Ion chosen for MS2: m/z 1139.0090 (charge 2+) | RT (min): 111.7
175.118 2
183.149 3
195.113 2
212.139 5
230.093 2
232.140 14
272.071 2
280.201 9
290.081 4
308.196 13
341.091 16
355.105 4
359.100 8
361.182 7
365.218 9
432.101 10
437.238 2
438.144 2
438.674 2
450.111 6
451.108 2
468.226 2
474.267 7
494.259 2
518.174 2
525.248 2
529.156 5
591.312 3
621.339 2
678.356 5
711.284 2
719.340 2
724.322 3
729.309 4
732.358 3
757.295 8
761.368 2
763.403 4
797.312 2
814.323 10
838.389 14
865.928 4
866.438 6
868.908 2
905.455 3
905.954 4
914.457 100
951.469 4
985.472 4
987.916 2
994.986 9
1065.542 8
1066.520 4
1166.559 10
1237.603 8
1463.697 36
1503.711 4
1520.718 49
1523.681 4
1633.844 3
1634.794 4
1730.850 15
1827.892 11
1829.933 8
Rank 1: EC[Carbamidomethyl]C[Carbamidomethyl]PPLGPEATNIC[Carbamidomethyl]GFLEGR
How sure: almost certain
Error: +0.5 ppm
Intensity explained: 75%
Cleavages seen: 15 of 19
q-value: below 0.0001
From protein: L-dopachrome tautomerase (Dct, P29812)
Protein positions: 39-58
Observed mass: 2276.003 Da
Labelled peaks: 175.118 y1, 195.113 internal-PP, 232.140 y2, 272.071 b2-H2O, 290.081 b2, 308.196 internal-PPL, 361.182 y3, 365.218 internal-PPLG, 432.101 b3-H2O, 450.111 b3, 468.226 internal-C[Carbamidomethyl]PPL, 474.267 y4, 494.259 internal-PLGPE, 529.156 b4-H2O, 591.312 internal-PPLGPE, 621.339 y5, 678.356 y6, 729.309 a6, 732.358 y13^2+, 757.295 b6, 814.323 b7, 838.389 y7, 865.928 y16^2+, 905.455 y17-H2O^2+, 905.954 y17-NH3^2+, 914.457 y17^2+, 951.469 y8, 985.472 y18-H2O^2+, 1166.559 y10, 1237.603 y11, 1463.697 y13, 1520.718 y14, 1730.850 y16, 1827.892 y17

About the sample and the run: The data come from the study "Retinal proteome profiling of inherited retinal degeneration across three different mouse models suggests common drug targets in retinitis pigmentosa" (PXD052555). Source organism: Mus musculus. Conditions of this sample: material: retina; genotype: Pde6b rd10 homozygous; health: retinitis pigmentosa model; time: postnatal day 38; setting: dark rearing to postnatal day 28, then cyclic light rearing for 9 days; sex: male. Cleavage enzyme: trypsin. MS instrument: Q Exactive | fragmentation: HCD.